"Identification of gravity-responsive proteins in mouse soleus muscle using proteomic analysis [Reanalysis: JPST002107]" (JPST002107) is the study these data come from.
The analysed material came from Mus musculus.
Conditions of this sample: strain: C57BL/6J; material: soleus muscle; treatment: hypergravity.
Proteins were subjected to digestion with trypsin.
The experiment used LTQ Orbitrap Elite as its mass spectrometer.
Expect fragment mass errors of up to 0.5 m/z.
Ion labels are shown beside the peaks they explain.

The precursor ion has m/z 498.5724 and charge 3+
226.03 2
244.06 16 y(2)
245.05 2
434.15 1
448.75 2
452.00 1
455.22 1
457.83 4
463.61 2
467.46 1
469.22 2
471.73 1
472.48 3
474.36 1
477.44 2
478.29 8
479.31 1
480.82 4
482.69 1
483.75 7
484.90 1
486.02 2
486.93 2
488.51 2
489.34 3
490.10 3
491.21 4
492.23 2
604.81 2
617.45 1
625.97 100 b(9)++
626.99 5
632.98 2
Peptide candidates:
  TQQH[+57.0215]YYEKDPK, outside chance
  [+57.0215]-TQQHYYEKDPK, outside chance
  TQQHYYE[+57.0215]KDPK, outside chance
Precursor neutral mass: 1492.695 Da